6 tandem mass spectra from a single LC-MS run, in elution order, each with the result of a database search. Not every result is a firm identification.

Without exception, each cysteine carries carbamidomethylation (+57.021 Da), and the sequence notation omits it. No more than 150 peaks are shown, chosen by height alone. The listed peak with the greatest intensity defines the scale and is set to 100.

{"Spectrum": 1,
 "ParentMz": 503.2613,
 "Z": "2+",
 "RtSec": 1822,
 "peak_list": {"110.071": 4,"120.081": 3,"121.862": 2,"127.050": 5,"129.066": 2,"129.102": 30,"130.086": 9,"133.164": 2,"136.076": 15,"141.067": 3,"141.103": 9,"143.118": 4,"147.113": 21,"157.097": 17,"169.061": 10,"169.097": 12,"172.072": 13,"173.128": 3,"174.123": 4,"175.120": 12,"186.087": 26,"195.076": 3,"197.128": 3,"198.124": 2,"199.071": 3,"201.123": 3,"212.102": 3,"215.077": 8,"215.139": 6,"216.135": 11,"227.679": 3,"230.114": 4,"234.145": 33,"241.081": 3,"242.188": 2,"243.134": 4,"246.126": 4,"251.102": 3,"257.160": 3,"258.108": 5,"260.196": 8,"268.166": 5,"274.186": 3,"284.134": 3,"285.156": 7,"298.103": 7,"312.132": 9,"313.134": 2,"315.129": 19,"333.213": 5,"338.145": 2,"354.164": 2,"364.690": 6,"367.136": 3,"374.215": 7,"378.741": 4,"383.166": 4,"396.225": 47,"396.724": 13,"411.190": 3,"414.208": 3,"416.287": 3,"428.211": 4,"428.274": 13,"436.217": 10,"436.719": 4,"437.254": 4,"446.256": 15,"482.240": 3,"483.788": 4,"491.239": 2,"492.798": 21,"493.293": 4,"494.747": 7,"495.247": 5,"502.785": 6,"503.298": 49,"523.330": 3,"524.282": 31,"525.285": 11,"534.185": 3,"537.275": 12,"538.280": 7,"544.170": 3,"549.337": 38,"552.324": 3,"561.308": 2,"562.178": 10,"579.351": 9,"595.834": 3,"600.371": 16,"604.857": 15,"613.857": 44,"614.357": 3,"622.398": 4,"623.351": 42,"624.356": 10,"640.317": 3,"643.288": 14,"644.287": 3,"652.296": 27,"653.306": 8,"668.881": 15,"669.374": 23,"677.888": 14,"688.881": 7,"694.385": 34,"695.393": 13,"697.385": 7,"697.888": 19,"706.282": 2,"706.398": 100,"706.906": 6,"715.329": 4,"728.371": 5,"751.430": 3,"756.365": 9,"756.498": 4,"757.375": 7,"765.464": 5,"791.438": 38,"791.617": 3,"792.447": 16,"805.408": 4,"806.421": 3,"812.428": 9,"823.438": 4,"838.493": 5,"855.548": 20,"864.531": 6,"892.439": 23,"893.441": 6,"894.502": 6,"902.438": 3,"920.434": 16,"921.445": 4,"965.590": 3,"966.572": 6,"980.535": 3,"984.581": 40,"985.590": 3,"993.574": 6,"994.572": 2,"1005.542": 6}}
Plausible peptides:
- [Carbamyl]-GNPAVSYVR (confidence 85%)
Identified fragments: y7^2 at 396.225, y5 at 623.351, y7 at 791.438, y6 at 694.385, y4 at 524.282, y7 13C at 792.447, immonium Y at 136.076, y7^2 13C at 396.724, y6 13C at 695.393, y1 at 175.120, y4 13C at 525.285, y5 13C at 624.356, b3 at 312.132, b2 at 215.077, prec-NH3^2 at 494.747, prec-NH3^2 13C at 495.247, internal PAV at 268.166, b4 at 383.166, y3 at 437.254, y2-NH3 at 257.160, a3 at 284.134, y2 at 274.186, b5 at 482.240, b3 13C at 313.134

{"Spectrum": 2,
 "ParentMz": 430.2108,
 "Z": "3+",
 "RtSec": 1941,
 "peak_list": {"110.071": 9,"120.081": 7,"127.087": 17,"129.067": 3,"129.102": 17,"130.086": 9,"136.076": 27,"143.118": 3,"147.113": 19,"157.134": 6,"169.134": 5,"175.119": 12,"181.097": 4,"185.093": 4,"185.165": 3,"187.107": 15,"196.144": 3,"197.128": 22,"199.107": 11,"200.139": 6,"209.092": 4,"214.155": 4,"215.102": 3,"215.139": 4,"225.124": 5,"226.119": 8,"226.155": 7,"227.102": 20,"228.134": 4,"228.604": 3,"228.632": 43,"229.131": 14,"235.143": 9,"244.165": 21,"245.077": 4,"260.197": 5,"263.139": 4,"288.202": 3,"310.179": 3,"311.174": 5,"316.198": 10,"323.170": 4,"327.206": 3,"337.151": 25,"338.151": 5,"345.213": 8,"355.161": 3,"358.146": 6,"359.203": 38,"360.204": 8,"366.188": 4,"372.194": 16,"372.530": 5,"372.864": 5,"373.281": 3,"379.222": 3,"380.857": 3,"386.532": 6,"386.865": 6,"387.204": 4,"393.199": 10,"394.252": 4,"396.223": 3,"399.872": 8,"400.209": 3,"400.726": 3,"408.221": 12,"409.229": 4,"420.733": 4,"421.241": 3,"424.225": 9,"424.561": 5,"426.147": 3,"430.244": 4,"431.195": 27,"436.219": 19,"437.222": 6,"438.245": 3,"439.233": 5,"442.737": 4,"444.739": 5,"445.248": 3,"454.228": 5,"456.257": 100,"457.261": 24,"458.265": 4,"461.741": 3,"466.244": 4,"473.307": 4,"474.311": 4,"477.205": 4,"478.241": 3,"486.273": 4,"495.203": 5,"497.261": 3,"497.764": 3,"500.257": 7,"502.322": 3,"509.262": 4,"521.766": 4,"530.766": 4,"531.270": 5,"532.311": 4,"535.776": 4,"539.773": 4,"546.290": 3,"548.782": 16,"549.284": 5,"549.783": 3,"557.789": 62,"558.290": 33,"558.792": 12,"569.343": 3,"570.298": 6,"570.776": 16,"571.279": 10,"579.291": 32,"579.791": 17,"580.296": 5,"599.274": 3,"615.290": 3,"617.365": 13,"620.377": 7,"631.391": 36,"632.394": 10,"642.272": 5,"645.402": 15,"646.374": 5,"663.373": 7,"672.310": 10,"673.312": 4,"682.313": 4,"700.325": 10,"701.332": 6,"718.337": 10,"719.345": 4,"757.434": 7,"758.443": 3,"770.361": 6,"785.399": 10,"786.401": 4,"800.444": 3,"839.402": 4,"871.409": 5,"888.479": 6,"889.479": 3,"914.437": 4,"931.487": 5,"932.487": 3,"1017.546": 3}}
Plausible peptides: no peptide assigned

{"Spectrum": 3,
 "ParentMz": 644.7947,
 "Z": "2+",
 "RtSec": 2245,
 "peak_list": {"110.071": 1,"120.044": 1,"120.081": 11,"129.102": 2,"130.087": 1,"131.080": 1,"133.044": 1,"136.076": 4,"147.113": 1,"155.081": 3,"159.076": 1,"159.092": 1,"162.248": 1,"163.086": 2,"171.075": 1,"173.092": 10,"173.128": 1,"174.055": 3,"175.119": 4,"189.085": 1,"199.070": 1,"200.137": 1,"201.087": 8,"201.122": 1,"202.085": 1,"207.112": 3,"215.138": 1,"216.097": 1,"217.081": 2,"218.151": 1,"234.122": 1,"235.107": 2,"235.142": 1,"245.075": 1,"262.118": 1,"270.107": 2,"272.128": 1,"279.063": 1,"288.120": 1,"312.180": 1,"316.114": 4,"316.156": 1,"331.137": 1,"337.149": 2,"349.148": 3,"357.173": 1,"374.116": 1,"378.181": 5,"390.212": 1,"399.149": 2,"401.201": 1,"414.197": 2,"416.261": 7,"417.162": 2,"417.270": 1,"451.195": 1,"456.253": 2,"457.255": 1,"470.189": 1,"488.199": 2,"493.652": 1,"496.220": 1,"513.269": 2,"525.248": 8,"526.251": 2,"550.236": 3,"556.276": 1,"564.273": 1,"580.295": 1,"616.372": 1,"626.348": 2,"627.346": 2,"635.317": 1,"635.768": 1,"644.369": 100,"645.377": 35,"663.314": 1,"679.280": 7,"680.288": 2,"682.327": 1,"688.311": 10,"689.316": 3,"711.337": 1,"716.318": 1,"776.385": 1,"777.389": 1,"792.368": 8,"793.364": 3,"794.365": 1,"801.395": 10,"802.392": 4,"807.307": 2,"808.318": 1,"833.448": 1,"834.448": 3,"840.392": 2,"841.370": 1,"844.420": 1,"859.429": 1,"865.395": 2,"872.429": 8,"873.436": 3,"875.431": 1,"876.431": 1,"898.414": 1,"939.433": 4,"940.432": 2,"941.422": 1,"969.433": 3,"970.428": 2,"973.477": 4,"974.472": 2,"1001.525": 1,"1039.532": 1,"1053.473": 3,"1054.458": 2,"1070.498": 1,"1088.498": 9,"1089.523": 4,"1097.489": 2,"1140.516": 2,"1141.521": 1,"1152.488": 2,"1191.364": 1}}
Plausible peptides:
- FSNFLECSQR isolated at M+1 (confidence 99%)
Identified fragments: immonium F at 120.081, y6 at 792.368, y5 at 679.280, y7 at 939.433, y1 at 175.119, y4 at 550.236, b3 at 349.148, y8 at 1053.473, a2 at 207.112, b2 at 235.107, y9 at 1140.516, y7 13C at 940.432, y5 13C at 680.288, b4 at 496.220, b3-H2O at 331.137, y3 at 390.212, y9 13C at 1141.521, prec-NH3^2 at 635.768, immonium C(cam) at 133.044

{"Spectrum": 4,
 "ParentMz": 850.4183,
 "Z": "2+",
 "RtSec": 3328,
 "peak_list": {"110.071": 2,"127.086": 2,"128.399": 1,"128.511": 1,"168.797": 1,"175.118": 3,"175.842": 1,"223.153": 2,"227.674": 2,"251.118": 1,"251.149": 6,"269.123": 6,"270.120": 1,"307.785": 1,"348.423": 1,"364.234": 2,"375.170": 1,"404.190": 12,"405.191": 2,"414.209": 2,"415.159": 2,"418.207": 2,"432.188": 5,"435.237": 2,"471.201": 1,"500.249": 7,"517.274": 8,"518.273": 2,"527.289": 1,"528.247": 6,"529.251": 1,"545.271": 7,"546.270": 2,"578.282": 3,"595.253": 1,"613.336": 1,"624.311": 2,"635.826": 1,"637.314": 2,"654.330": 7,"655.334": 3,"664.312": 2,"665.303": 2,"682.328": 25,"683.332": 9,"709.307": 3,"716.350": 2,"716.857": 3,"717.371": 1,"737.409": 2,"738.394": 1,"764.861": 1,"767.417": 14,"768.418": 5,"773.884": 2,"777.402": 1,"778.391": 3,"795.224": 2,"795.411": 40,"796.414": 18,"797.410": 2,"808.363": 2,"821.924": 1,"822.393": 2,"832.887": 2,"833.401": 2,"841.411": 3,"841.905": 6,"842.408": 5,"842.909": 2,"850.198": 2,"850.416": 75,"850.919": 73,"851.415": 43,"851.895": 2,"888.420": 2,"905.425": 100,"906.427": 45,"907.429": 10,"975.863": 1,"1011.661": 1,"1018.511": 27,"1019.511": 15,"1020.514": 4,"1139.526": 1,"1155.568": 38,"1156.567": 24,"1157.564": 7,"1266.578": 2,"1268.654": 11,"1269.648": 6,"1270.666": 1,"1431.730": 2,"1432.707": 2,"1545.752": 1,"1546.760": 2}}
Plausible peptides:
- GPNYLHIPVNCPYR (confidence 99%)
Identified fragments: y7 at 905.425, prec^2 at 850.416, prec^2 13C at 850.919, y7 13C at 906.427, prec^2 13C2 at 851.415, b7 at 795.411, y9 at 1155.568, y8 at 1018.511, b6 at 682.328, y9 13C at 1156.567, b7 13C at 796.414, y8 13C at 1019.511, a7 at 767.417, a4 at 404.190, y10 at 1268.654, y7 13C2 at 907.429, b6 13C at 683.332, a5 at 517.274, a6 at 654.330, b5 at 545.271, y9 13C2 at 1157.564, b3 at 269.123, b5-NH3 at 528.247, internal LH at 251.149, y10 13C at 1269.648, prec-NH3^2 at 841.905, b4 at 432.188, a7 13C at 768.418, prec-NH3^2 13C at 842.408, y8 13C2 at 1020.514, y1 at 175.118, y9^2 at 578.282, b7-NH3 at 778.391, y11^2 13C at 716.857, a6 13C at 655.334, prec-H2O^2 at 841.411, y5 at 709.307, b6-NH3 at 665.303, y11 at 1431.730, internal YLH at 414.209, y11^2 at 716.350, prec-NH3^2 13C2 at 842.909, internal LH-CO at 223.153, immonium H at 110.071, y12 13C at 1546.760, a5 13C at 518.273, a4 13C at 405.191, b11-H2O^2 at 624.311, a2 at 127.086, b4-NH3 at 415.159, b5 13C at 546.270, internal LHI at 364.234, y3-NH3 at 418.207, b6-H2O at 664.312, y6 at 808.363, y3 at 435.237, internal PNYLHI at 738.394, b7-H2O at 777.402, y12-NH3^2 at 764.861, b5-NH3 13C at 529.251, y12 at 1545.752, internal PVNC at 471.201, y4 at 595.253

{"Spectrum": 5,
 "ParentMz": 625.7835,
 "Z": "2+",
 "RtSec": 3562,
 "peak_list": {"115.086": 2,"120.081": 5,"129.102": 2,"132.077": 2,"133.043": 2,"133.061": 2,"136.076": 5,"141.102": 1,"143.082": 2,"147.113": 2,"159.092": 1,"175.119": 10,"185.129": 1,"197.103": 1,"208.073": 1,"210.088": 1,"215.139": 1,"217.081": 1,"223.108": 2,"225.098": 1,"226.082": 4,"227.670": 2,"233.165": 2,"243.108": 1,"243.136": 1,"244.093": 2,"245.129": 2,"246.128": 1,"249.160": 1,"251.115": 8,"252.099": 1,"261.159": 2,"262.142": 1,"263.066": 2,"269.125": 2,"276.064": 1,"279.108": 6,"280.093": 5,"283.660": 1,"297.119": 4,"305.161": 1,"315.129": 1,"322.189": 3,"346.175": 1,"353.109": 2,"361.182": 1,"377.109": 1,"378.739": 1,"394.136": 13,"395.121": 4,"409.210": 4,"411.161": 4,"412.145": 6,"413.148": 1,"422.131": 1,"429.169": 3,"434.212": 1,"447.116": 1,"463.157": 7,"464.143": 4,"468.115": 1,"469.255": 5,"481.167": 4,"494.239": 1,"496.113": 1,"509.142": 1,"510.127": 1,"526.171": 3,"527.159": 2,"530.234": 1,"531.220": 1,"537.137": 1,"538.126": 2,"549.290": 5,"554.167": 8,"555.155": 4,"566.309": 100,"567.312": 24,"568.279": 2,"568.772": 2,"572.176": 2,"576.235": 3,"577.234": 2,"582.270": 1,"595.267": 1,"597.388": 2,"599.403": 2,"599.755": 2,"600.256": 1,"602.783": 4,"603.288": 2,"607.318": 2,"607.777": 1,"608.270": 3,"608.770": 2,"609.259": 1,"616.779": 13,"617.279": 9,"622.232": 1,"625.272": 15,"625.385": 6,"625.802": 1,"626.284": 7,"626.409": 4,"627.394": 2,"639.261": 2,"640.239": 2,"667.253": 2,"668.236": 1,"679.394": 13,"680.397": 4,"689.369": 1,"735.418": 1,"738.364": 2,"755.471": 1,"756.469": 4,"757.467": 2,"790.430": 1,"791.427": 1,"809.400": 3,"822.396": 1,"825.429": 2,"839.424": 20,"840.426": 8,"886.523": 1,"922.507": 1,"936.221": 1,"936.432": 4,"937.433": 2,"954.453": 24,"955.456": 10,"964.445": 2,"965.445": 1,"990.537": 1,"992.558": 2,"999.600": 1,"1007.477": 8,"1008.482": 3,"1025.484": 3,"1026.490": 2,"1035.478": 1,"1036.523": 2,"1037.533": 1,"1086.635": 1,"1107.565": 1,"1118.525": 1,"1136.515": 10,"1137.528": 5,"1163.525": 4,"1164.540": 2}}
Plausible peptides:
- N[Ammonia-loss]QADCIPFFR (confidence 40%)
- NQ[Ammonia-loss]ADCIPFFR (confidence 35%)
Identified fragments (top candidate): y4 at 566.309, y7 at 954.453, y4 13C at 567.312, y6 at 839.424, b4-H2O at 394.136, prec-H2O^2 at 616.779, y5 at 679.394, y7 13C at 955.456, y9-NH3 at 1136.515, y1 at 175.119, prec-H2O^2 13C at 617.279, b5-H2O at 554.167, y6 13C at 840.426, y8-H2O at 1007.477, b4 at 412.145, b3-H2O at 279.108, y4-NH3 at 549.290, immonium F at 120.081, b3-NH3 at 280.093, y9-NH3 13C at 1137.528, y3 at 469.255, b5-NH3 at 555.155, b2 at 226.082, y7-H2O at 936.432, b3 at 297.119, y5 13C at 680.397, b4-NH3 at 395.121, y8-H2O 13C at 1008.482, y8 at 1025.484, y2 at 322.189, y9-H2O^2 at 568.279, y7-H2O 13C at 937.433, immonium C(cam) at 133.043, y9-NH3^2 at 568.772, a3 at 269.125, b6-H2O at 667.253, y8 13C at 1026.490, b5 at 572.176, internal PF at 245.129, y6-NH3 at 822.396, y2-NH3 at 305.161, b6-NH3 at 668.236, internal QAD at 315.129, b4 13C at 413.148, internal DC at 276.064, b2-H2O at 208.073

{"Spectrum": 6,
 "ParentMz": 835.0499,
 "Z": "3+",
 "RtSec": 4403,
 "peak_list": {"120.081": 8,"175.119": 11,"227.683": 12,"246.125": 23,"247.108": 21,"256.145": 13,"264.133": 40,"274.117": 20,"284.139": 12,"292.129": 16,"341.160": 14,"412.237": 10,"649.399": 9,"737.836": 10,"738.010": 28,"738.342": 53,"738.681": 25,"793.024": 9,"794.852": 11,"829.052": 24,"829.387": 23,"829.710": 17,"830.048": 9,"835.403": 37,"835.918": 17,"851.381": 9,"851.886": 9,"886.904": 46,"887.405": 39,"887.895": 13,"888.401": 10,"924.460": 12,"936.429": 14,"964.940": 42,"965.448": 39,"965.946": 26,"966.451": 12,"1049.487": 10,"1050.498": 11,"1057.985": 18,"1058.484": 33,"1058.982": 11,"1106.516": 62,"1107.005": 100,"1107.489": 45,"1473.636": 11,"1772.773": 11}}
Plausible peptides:
- QYPWGVAEVEN[Ammonia-loss]GEHCDFTILR (confidence 65%)
Identified fragments: y19^2 at 1106.516, y19^3 13C at 738.342, y15^2 at 886.904, y17^2 at 964.940, a2 at 264.133, y17^2 13C at 965.448, y15^2 13C at 887.405, y18^2 13C at 1058.484, y19^3 at 738.010, y17^2 13C2 at 965.946, y19^3 13C2 at 738.681, prec-H2O^3 at 829.052, prec-H2O^3 13C at 829.387, b2-H2O at 274.117, y18^2 at 1057.985, b2 at 292.129, y16^2 at 936.429, internal PWG at 341.160, internal PW-CO at 256.145, internal PW at 284.139, y17^2 13C3 at 966.451, y7 at 924.460, y12 at 1473.636, y15 at 1772.773, y18^2 13C2 at 1058.982, y1 at 175.119, y18-NH3^2 at 1049.487, y14^2 at 851.381, y14^2 13C at 851.886, y5 at 649.399, immonium F at 120.081

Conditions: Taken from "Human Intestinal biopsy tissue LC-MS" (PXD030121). This one is from Homo sapiens. Sample details: material: colon biopsy tissue; clinical group: severe ulcerative colitis; treatment: none (no infliximab history). Peptides were produced with trypsin as the protease. Peptides were fragmented with HCD and the spectra were recorded on Orbitrap Exploris 480.